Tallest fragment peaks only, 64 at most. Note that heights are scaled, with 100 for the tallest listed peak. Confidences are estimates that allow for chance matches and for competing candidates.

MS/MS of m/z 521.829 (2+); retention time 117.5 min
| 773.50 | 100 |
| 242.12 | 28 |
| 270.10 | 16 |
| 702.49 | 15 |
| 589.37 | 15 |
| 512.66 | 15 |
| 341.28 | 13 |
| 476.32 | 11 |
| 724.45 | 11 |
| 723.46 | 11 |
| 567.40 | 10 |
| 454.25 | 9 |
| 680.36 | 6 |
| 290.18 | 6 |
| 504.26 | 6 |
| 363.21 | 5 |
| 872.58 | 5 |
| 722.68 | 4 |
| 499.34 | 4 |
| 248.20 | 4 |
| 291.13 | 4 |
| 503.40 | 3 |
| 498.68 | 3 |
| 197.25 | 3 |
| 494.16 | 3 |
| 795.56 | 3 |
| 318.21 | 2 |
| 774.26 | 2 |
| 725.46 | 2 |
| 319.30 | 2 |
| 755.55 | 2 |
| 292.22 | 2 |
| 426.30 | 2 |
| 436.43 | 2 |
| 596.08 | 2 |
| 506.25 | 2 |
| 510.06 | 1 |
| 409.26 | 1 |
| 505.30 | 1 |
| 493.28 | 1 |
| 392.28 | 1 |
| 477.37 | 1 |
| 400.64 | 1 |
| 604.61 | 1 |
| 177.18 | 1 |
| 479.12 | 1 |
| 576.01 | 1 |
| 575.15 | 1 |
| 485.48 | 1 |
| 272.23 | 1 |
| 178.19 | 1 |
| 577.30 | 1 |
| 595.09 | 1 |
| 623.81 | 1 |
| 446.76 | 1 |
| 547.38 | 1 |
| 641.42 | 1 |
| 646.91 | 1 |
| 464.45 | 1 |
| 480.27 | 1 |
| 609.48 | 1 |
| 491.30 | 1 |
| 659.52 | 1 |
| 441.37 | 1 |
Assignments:
mz,ion
248.20,y2
363.21,y3
476.32,y4
589.37,y5
702.49,y6
773.50,y7
872.58,y8
270.10,b2
341.28,b3
454.25,b4
567.40,b5
680.36,b6
795.56,b7
242.12,a2
512.66,prec-H2O++
477.37,y4 13C
Best hit: (+57.02)-IVAILLDTK
How sure: high, 85%
Not ruled out: anything else - very low, 15%
Formula: C48H87N11O14 | Calculated monoisotopic mass: 1041.6434 Da | Bond coverage: 7 of 8 | Taxon: Staphylococcus aureus | Residues the ladder does not order: T8-K9

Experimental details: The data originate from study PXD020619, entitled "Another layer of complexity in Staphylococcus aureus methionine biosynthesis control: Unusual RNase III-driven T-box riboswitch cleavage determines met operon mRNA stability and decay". The sample under study is from Staphylococcus aureus subsp. aureus str. Newman. The sample: strain: Newman; material: cells; medium: chemically defined medium without methionine; treatment: methionine addition after methionine deprivation; dose: 10 mM methionine; time: 60 min after methionine addition; method: Orbitrap Elite, label-free. Peptides were produced with trypsin as the protease. Tandem mass spectra were obtained by CID. Fragments were measured at unit resolution, so match them within 0.5 m/z.